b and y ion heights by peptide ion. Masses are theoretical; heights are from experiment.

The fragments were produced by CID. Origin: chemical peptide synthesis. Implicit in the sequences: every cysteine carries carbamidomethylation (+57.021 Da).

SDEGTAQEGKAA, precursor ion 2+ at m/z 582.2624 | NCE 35
#1 203.066;5 = b2
#2 289.187;3 = y3
#3 332.109;6 = b3
#4 337.677;1 = y7++
#5 346.208;17 = y4
#6 389.130;3 = b4
#7 475.251;19 = y5
#8 481.233;27 = y10++
#9 490.178;9 = b5
#10 502.220;14 = b10++
#11 537.739;100 = b11++
#12 538.746;14 = y11++
#13 561.215;45 = b6
#14 603.310;8 = y6
#15 674.347;20 = y7
#16 689.274;11 = b7
#17 775.394;6 = y8
#18 818.316;15 = b8
#19 832.416;18 = y9
#20 875.338;5 = b9
#21 961.458;9 = y10
#22 1003.433;41 = b10

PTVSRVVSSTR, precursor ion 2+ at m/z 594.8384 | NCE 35
#1 175.119;18 = y1
#2 199.108;9 = b2
#3 276.167;9 = y2
#4 298.176;5 = b3
#5 324.687;9 = y6++
#6 363.199;14 = y3
#7 370.227;5 = b7++
#8 385.208;9 = b4
#9 402.738;9 = y7++
#10 446.254;14 = y8++
#11 450.231;36 = y4
#12 495.788;23 = y9++
#13 507.783;32 = b10++
#14 541.309;50 = b5
#15 546.312;23 = y10++
#16 549.299;82 = y5
#17 640.378;27 = b6
#18 648.367;100 = y6
#19 739.446;55 = b7
#20 826.478;23 = b8
#21 913.510;27 = b9
#22 1014.558;55 = b10

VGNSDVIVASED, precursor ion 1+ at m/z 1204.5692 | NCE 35
#1 520.225;6 = y5
#2 633.309;8 = y6
#3 685.352;45 = b7
#4 784.420;30 = b8
#5 855.457;100 = b9
#6 942.489;28 = b10
#7 1071.532;83 = b11
#8 1105.501;5 = y11

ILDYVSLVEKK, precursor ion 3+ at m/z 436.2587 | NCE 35
#1 227.175;7 = b2
#2 275.208;3 = y2
#3 342.202;1 = b3
#4 352.221;1 = y6++
#5 401.755;2 = y7++
#6 404.250;2 = y3
#7 483.287;5 = y8++
#8 503.319;1 = y4
#9 540.800;100 = y9++
#10 597.342;23 = y10++
#11 703.435;1 = y6

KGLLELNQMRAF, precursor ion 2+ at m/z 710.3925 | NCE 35
#1 237.123;2 = y2
#2 299.208;10 = b3
#3 383.687;1 = y6++
#4 384.734;8 = b7++
#5 393.224;16 = y3
#6 412.292;19 = b4
#7 514.284;2 = b9++
#8 524.265;33 = y4
#9 541.334;20 = b5
#10 561.292;2 = y9++
#11 592.334;71 = b10++
#12 617.834;3 = y10++
#13 627.853;43 = b11++
#14 646.345;2 = y11++
#15 652.324;25 = y5
#16 654.419;24 = b6
#17 766.366;78 = y6
#18 768.461;8 = b7
#19 879.451;100 = y7
#20 896.520;11 = b8
#21 1008.493;92 = y8
#22 1027.560;11 = b9
#23 1121.577;48 = y9
#24 1234.661;16 = y10
#25 1291.683;62 = y11

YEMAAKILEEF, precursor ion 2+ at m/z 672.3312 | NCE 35
#1 293.113;8 = b2
#2 295.129;4 = y2
#3 347.665;2 = b6++
#4 389.721;1 = y6++
#5 424.171;7 = y3
#6 425.239;3 = y7++
#7 460.758;5 = y8++
#8 495.191;5 = b4
#9 525.270;7 = b9++
#10 526.278;10 = y9++
#11 537.255;32 = y4
#12 566.228;8 = b5
#13 589.792;29 = b10++
#14 590.800;100 = y10++
#15 650.340;28 = y5
#16 694.323;2 = b6
#17 778.435;6 = y6
#18 807.407;5 = b7
#19 849.472;6 = y7
#20 920.509;18 = y8
#21 1049.534;10 = b9
#22 1051.549;12 = y9
#23 1178.576;7 = b10
#24 1180.592;6 = y10